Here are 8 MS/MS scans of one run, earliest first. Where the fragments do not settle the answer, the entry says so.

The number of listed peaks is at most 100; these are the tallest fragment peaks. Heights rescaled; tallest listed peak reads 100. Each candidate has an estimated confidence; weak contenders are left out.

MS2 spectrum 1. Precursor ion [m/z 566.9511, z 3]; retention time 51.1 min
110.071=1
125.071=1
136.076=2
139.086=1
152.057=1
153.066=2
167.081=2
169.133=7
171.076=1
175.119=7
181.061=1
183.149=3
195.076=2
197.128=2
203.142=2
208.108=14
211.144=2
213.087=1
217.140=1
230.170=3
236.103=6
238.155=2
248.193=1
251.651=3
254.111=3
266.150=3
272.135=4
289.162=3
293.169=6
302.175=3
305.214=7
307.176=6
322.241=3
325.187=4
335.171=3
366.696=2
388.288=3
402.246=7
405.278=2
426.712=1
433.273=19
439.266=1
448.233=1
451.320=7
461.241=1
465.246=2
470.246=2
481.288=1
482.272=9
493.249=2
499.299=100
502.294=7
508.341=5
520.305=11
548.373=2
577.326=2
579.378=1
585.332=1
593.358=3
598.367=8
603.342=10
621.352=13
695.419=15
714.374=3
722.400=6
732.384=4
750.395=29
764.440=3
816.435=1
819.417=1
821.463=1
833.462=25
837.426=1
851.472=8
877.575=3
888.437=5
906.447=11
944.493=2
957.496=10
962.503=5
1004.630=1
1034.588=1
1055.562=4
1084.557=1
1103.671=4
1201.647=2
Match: [TMTpro]-QSTESS[Phospho]PVPLNR
Match confidence: 98%
Modified residues: a TMTpro tag on the N-terminus and phosphorylation on S6
Formula: C62[13C]7H117N18[15N]2O27P
Mass error: +0.3 ppm
Explained intensity: 63%
Ion assignments: {"175.119": "y1", "289.162": "y2", "402.246": "y3", "499.299": "y4", "598.367": "y5", "695.419": "y6", "433.273": "b1", "520.305": "b2", "621.352": "b3", "750.395": "b4", "837.426": "b5", "272.135": "y2-NH3", "481.288": "y4-H2O", "482.272": "y4-NH3", "764.440": "y7-H3PO4", "851.472": "y8-H3PO4", "502.294": "b2-H2O", "603.342": "b3-H2O", "732.384": "b4-H2O", "819.417": "b5-H2O", "906.447": "b6-H3PO4", "405.278": "a1", "593.358": "a3", "722.400": "a4", "169.133": "int(PV-CO)", "183.149": "int(PL-CO)", "197.128": "int(PV)", "211.144": "int(PL)", "325.187": "int(PLN)", "305.214": "intact tag"}

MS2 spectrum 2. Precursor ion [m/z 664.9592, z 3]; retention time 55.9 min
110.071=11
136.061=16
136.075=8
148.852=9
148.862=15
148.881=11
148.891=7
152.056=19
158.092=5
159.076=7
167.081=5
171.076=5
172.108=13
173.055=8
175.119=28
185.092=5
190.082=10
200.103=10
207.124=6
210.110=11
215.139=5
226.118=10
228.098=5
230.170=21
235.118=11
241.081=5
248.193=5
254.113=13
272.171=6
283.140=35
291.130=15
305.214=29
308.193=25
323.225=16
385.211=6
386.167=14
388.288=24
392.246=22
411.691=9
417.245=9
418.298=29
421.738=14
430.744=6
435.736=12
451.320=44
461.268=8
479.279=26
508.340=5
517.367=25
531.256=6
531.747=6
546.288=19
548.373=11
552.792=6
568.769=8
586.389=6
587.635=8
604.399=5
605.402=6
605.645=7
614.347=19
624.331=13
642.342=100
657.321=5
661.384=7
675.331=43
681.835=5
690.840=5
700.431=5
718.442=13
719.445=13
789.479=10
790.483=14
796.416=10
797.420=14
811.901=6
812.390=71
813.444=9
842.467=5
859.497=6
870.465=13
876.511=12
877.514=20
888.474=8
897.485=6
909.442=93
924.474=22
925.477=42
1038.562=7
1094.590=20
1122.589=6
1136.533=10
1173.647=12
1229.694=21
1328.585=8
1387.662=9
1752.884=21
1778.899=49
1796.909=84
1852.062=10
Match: [TMTpro]-SSS[Phospho]LGST[Phospho]PHEELER
Match confidence: 65%
Could also be: [TMTpro]-SSS[Phospho]LGS[Phospho]TPHEELER (confidence 30%)
Ion assignments under the best match: {"175.119": "y1", "417.245": "y3", "546.288": "y4", "675.331": "y5", "812.390": "y6", "909.442": "y7", "392.246": "b1", "479.279": "b2", "158.092": "y1-NH3", "657.321": "y5-H2O", "1136.533": "y10-H3PO4", "568.769": "y10-H3PO4(2+)", "461.268": "b2-H2O", "661.384": "b4-H3PO4", "110.071": "imm. H", "305.214": "intact tag"}

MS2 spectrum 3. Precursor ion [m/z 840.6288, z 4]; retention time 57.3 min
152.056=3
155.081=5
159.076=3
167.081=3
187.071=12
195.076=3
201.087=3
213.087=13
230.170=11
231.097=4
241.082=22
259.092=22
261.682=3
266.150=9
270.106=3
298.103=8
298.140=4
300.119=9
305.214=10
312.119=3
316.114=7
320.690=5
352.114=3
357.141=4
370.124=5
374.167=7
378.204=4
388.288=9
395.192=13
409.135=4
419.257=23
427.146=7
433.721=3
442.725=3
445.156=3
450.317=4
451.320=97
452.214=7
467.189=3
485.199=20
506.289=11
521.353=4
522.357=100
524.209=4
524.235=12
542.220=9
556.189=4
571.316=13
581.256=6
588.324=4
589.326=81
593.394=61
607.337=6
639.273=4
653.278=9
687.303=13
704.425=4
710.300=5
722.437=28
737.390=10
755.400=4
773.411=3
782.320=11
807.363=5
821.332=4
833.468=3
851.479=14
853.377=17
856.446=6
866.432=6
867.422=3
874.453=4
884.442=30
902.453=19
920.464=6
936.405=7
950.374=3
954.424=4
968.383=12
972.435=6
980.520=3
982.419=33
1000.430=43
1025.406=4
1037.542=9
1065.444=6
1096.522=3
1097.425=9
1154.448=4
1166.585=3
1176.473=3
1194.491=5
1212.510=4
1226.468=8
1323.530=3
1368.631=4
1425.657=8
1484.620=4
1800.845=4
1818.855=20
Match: [TMTpro]-NST[Phospho]PSEPDSGQGPPAEEEEGEEEAAK[TMTpro]
Match confidence: 95%
Modified residues: a TMTpro tag on the N-terminus, phosphorylation on T3 and a TMTpro tag on K26
Formula: C123[13C]14H214N31[15N]4O60P
Mass error: +0.1 ppm
Explained intensity: 73%
Ion assignments: {"451.320": "y1", "522.357": "y2", "261.682": "y2(2+)", "593.394": "y3", "722.437": "y4", "851.479": "y5", "980.520": "y6", "1037.542": "y7", "1166.585": "y8", "1818.855": "y14", "419.257": "b1", "506.289": "b2", "687.303": "b3", "1000.430": "b6", "1212.510": "b8", "1484.620": "b11", "704.425": "y4-H2O", "833.468": "y5-H2O", "1800.845": "y14-H2O", "589.326": "b3-H3PO4", "773.411": "b5-H3PO4", "853.377": "b5-H2O", "902.453": "b6-H3PO4", "982.419": "b6-H2O", "1194.491": "b8-H2O", "972.435": "a6", "155.081": "int(GP)", "159.076": "int(EG-CO)", "187.071": "int(EG)", "201.087": "int(AE)", "213.087": "int(PD)", "231.097": "int(EE-CO)", "241.082": "int(EE-H2O)", "259.092": "int(EE)", "266.150": "int(PPA)", "298.103": "int(EEG-H2O)", "298.140": "int(PAE)", "300.119": "int(PDS)", "316.114": "int(EEG)", "357.141": "int(PDSG)", "395.192": "int(PPAE)", "445.156": "int(EEEG)", "485.199": "int(PDSGQ)", "524.235": "int(PPAEE)", "542.220": "int(PDSGQG)", "653.278": "int(PPAEEE)", "305.214": "intact tag"}

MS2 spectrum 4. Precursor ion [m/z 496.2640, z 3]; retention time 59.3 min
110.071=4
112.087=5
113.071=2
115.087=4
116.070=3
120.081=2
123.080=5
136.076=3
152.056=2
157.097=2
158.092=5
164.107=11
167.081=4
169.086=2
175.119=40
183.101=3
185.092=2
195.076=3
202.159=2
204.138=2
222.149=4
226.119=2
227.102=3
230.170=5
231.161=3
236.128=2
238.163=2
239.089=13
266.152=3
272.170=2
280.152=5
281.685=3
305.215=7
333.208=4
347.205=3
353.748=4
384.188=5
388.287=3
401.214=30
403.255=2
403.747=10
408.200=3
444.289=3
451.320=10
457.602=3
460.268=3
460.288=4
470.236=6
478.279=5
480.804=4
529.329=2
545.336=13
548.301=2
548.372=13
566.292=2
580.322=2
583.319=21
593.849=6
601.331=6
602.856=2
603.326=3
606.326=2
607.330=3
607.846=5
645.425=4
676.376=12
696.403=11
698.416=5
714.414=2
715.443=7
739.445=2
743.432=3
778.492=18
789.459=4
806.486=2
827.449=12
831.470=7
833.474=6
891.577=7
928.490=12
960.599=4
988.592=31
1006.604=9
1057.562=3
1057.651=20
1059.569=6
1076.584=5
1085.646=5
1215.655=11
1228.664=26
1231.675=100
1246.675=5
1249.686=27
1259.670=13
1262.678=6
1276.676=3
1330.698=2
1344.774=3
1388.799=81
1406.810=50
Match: [TMTpro]-RTMIIS[Phospho]PER
Match confidence: 99%
Modified residues: a TMTpro tag on the N-terminus and phosphorylation on S6
Formula: C54[13C]7H109N16[15N]2O20PS
Mass error: +0.2 ppm
Explained intensity: 31%
Ion assignments: {"175.119": "y1", "401.214": "y3", "231.161": "b1(2+)", "281.685": "b2(2+)", "347.205": "b3(2+)", "806.486": "b4", "403.747": "b4(2+)", "460.288": "b5(2+)", "158.092": "y1-NH3", "384.188": "y3-NH3", "470.236": "y4-H3PO4", "583.319": "y5-H3PO4", "696.403": "y6-H3PO4", "827.449": "y7-H3PO4", "928.490": "y8-H3PO4", "545.336": "b2-NH3", "676.376": "b3-NH3", "789.459": "b4-NH3", "988.592": "b6-H3PO4", "1085.646": "b7-H3PO4", "607.846": "b8-H3PO4(2+)", "778.492": "a4", "112.087": "imm. R-NH3", "305.215": "intact tag"}

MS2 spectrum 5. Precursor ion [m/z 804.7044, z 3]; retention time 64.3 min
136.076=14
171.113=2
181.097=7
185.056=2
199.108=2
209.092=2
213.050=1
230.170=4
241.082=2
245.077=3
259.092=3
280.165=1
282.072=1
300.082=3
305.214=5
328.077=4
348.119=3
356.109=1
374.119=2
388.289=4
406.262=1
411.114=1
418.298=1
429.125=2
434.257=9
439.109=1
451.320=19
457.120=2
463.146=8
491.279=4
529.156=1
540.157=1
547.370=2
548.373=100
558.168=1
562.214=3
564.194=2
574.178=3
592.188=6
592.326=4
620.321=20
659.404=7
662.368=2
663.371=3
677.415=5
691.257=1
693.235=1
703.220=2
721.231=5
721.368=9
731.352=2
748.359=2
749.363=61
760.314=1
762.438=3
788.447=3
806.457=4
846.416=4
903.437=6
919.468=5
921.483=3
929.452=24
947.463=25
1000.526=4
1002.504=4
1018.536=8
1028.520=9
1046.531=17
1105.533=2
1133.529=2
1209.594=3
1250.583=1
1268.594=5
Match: [TMTpro]-EGEEPTVYS[Phospho]DDEEPK[TMTpro]
Match confidence: 99%
Modified residues: a TMTpro tag on the N-terminus, phosphorylation on S9 and a TMTpro tag on K15
Formula: C88[13C]14H157N18[15N]4O42P
Mass error: -0.0 ppm
Explained intensity: 80%
Ion assignments: {"451.320": "y1", "548.373": "y2", "677.415": "y3", "806.457": "y4", "921.483": "y5", "434.257": "b1", "491.279": "b2", "620.321": "b3", "749.363": "b4", "846.416": "b5", "947.463": "b6", "1046.531": "b7", "1209.594": "b8", "659.404": "y3-H2O", "788.447": "y4-H2O", "1105.533": "y7-H3PO4", "1268.594": "y8-H3PO4", "731.352": "b4-H2O", "929.452": "b6-H2O", "1028.520": "b7-H2O", "406.262": "a1", "592.326": "a3", "721.368": "a4", "919.468": "a6", "1018.536": "a7", "171.113": "int(PT-CO)", "181.097": "int(PT-H2O)", "199.108": "int(PT)", "241.082": "int(EE-H2O)", "245.077": "int(DE)", "259.092": "int(EE)", "356.109": "int(DEE-H2O)", "374.119": "int(DEE)", "136.076": "imm. Y", "305.214": "intact tag"}

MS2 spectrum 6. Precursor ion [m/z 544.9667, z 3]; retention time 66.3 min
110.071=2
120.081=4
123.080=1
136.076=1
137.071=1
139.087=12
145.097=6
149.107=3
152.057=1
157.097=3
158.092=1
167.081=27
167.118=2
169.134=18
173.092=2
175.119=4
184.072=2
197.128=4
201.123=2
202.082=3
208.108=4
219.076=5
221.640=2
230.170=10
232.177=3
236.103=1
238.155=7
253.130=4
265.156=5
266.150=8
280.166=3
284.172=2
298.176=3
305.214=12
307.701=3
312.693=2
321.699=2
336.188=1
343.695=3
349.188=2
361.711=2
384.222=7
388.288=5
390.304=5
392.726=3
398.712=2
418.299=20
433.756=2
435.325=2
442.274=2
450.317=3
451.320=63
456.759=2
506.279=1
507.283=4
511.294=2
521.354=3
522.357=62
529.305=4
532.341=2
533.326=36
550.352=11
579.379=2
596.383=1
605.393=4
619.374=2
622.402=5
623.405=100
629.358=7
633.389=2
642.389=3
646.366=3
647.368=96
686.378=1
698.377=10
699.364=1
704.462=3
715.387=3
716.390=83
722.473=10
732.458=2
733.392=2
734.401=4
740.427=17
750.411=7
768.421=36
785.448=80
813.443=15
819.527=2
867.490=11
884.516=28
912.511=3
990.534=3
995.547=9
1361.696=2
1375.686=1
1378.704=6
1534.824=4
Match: [TMTpro]-LDNS[Phospho]PVTAK[TMTpro]
Match confidence: 99%
Modified residues: a TMTpro tag on the N-terminus, phosphorylation on S4 and a TMTpro tag on K9
Formula: C56[13C]14H120N13[15N]4O24P
Mass error: +0.1 ppm
Explained intensity: 56%
Ion assignments: {"451.320": "y1", "522.357": "y2", "623.405": "y3", "722.473": "y4", "819.527": "y5", "418.299": "b1", "533.326": "b2", "647.368": "b3", "605.393": "y3-H2O", "704.462": "y4-H2O", "629.358": "b3-H2O", "716.390": "b4-H3PO4", "813.443": "b5-H3PO4", "912.511": "b6-H3PO4", "390.304": "a1", "619.374": "a3", "145.097": "int(TA-CO)", "169.134": "int(PV-CO)", "173.092": "int(TA)", "197.128": "int(PV)", "201.123": "int(VT)", "280.166": "int(PVT-H2O)", "298.176": "int(PVT)", "305.214": "intact tag"}

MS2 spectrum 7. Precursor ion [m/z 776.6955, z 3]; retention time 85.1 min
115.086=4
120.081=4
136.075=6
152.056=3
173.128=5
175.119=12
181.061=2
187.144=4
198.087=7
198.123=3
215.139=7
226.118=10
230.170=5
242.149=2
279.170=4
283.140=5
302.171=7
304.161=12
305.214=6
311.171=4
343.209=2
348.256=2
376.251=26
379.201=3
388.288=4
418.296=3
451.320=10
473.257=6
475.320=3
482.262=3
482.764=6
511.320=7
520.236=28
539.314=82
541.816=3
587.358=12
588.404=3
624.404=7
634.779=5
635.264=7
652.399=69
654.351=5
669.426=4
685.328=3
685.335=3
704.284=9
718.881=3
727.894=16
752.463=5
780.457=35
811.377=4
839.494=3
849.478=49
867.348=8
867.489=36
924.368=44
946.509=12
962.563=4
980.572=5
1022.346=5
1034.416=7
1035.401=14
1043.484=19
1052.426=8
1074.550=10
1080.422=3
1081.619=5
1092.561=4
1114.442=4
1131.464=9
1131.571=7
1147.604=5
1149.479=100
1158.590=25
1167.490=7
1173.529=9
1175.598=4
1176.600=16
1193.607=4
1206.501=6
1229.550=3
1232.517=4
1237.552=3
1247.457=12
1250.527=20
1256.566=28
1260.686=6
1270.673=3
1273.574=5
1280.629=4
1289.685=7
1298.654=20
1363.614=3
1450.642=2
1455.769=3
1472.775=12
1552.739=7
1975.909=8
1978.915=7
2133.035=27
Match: [TMTpro]-AYLQSITPQGYS[Phospho]DSEER
Match confidence: 99%
Modified residues: a TMTpro tag on the N-terminus and phosphorylation on S12
Formula: C91[13C]7H152N23[15N]2O38P
Mass error: +0.1 ppm
Explained intensity: 59%
Ion assignments: {"175.119": "y1", "304.161": "y2", "520.236": "y4", "635.264": "y5", "1022.346": "y8", "1247.457": "y10", "376.251": "b1", "539.314": "b2", "652.399": "b3", "780.457": "b4", "867.489": "b5", "980.572": "b6", "1081.619": "b7", "704.284": "y6-H3PO4", "867.348": "y7-H3PO4", "924.368": "y8-H3PO4", "1052.426": "y9-H3PO4", "1149.479": "y10-H3PO4", "1250.527": "y11-H3PO4", "1363.614": "y12-H3PO4", "1450.642": "y13-H3PO4", "849.478": "b5-H2O", "962.563": "b6-H2O", "348.256": "a1", "511.320": "a2", "624.404": "a3", "752.463": "a4", "839.494": "a5", "187.144": "int(IT-CO)", "198.123": "int(PQ-CO)", "215.139": "int(IT)", "226.118": "int(PQ)", "242.149": "int(LQ)", "283.140": "int(PQG)", "302.171": "int(SIT)", "136.075": "imm. Y", "305.214": "intact tag"}

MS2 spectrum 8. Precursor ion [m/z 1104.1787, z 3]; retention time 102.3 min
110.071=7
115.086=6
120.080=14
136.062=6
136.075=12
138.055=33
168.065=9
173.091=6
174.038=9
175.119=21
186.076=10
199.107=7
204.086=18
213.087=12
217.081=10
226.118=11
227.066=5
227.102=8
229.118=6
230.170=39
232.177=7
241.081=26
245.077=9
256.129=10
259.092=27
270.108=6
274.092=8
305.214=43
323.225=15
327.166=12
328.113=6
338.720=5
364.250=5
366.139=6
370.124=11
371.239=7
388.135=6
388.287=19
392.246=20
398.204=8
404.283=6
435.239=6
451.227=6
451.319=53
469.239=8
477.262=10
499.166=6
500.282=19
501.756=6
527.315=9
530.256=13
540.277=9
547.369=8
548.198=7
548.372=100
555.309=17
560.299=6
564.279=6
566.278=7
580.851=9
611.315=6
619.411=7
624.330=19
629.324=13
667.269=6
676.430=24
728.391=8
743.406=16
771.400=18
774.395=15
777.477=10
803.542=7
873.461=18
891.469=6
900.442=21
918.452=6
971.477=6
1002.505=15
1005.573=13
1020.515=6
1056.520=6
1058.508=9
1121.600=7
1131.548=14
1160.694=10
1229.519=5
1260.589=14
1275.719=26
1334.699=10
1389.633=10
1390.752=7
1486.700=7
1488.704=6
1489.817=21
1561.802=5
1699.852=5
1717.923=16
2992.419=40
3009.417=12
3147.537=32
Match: [TMTpro]-SYS[Phospho]FEASEEDLDVDDK[TMTpro]VEELM[Oxidation]R
Match confidence: 90%
Could also be: [TMTpro]-SYSFEAS[Phospho]EEDLDVDDK[TMTpro]VEELM[Oxidation]R (confidence 5%)
Modified residues: a TMTpro tag on the N-terminus, phosphorylation on S3, a TMTpro tag on K16 and oxidation on M21
Formula: C126[13C]14H219N28[15N]4O55PS
Mass error: +0.3 ppm
Explained intensity: 27%
Ion assignments under the best match: {"175.119": "y1", "435.239": "y3", "564.279": "y4", "891.469": "y12(2+)", "392.246": "b1", "555.309": "b2", "371.239": "y3-CH4SO", "500.282": "y4-CH4SO", "629.324": "y5-CH4SO", "728.391": "y6-CH4SO", "1160.694": "y7-CH4SO", "1275.719": "y8-CH4SO", "1390.752": "y9-CH4SO", "1489.817": "y10-CH4SO", "1717.923": "y12-CH4SO", "624.330": "b3-H3PO4", "771.400": "b4-H3PO4", "900.442": "b5-H3PO4", "971.477": "b6-H3PO4", "1058.508": "b7-H3PO4", "364.250": "a1", "527.315": "a2", "120.080": "imm. F", "136.075": "imm. Y", "305.214": "intact tag"}

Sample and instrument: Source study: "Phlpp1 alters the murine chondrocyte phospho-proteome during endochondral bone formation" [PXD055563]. Organism(s): Mus musculus. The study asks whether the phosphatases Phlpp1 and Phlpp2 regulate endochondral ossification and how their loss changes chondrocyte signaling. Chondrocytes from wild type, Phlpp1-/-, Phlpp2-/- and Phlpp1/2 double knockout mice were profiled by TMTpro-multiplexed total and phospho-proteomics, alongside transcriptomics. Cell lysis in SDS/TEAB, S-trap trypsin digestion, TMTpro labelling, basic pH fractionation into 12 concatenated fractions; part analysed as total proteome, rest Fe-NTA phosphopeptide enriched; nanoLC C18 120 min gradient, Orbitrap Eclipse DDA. Recorded for this sample: material: chondrocytes; extract: phosphopeptide enriched (Fe-NTA); fraction: 10. Digestion protease: trypsin.